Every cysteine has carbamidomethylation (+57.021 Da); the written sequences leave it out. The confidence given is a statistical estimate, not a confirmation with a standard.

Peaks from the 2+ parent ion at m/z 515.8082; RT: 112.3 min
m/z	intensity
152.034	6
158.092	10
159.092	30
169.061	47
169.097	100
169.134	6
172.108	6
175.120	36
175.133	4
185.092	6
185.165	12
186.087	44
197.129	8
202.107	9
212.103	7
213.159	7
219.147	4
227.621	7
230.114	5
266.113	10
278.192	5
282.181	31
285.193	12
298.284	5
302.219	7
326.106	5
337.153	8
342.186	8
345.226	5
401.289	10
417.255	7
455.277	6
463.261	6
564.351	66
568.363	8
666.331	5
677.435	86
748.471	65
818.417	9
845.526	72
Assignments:
| m/z | ion |
|---|---|
| 302.219 | y2 +LR(me) |
| 401.289 | y3 +V |
| 564.351 | y4 +Y |
| 677.435 | y5 +L |
| 748.471 | y6 +A |
| 845.526 | y7 +P |
| 186.087 | b2 +AN |
| 172.108 | y1-NH3 |
| 285.193 | y2-NH3 |
| 169.061 | b2-NH3 |
| 266.113 | b3-NH3 |
| 337.153 | b4-NH3 |
| 158.092 | a2 |
| 169.097 | int(PA) |
| 185.165 | int(VL-CO) |
| 212.103 | int(NP) |
| 213.159 | int(VL) |
| 282.181 | int(PAL) |
Suggested sequence: ANPALYVLR(me), leaning
Measured neutral mass: 1029.602 Da

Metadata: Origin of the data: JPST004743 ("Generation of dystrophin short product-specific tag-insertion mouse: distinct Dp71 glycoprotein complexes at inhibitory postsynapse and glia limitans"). Derived from Mus musculus. Digestion of the proteins employed trypsin. Setup: Q Exactive, HCD.